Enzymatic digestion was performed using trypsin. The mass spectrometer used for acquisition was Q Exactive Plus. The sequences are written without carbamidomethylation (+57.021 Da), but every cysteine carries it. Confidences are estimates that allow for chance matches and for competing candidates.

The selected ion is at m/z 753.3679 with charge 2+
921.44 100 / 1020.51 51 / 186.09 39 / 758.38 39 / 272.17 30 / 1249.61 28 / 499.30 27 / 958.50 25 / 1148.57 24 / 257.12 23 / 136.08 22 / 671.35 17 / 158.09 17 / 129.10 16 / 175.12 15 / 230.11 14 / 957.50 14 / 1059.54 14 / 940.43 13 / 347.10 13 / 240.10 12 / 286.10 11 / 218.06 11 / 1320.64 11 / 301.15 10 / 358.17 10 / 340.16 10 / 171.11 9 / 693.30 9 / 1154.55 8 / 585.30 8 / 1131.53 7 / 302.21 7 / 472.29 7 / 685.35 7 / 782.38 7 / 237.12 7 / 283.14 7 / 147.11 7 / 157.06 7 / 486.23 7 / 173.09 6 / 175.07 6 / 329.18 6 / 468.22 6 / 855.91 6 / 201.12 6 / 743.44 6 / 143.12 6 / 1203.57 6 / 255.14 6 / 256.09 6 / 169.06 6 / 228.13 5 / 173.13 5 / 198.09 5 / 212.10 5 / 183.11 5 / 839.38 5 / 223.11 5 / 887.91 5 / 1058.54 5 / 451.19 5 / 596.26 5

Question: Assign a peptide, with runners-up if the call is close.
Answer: NAATQVYSGDNIPR, 0.99

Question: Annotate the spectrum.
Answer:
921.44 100 y8 / 1020.51 51 y9 / 186.09 39 b2 / 758.38 39 y7 / 272.17 30 y2 / 1249.61 28 y11 / 499.30 27 y4 / 958.50 25 none / 1148.57 24 y10 / 257.12 23 b3 / 136.08 22 imm(Y) / 671.35 17 y6 / 158.09 17 a2 / 129.10 16 none / 175.12 15 y1 / 230.11 14 internal TQ / 957.50 14 none / 1059.54 14 none / 940.43 13 none / 347.10 13 none / 240.10 12 b3-NH3 / 286.10 11 none / 218.06 11 none / 1320.64 11 y12 / 301.15 10 internal ATQ / 358.17 10 b4 / 340.16 10 b4-H2O / 171.11 9 none / 693.30 9 none / 1154.55 8 none / 585.30 8 b6 / 1131.53 7 y10-NH3 / 302.21 7 none / 472.29 7 none / 685.35 7 none / 782.38 7 none / 237.12 7 none / 283.14 7 internal ATQ-H2O / 147.11 7 none / 157.06 7 none / 486.23 7 b5 / 173.09 6 internal AT / 175.07 6 none / 329.18 6 internal TQV / 468.22 6 b5-H2O / 855.91 6 none / 201.12 6 none / 743.44 6 none / 143.12 6 none / 1203.57 6 none / 255.14 6 y2-NH3 / 256.09 6 none / 169.06 6 b2-NH3 / 228.13 5 internal QV / 173.13 5 none / 198.09 5 none / 212.10 5 internal TQ-H2O / 183.11 5 none / 839.38 5 none / 223.11 5 none / 887.91 5 none / 1058.54 5 none / 451.19 5 none / 596.26 5 none

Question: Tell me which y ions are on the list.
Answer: y1, y2, y4, y6, y7, y8, y9, y10, y11 and y12.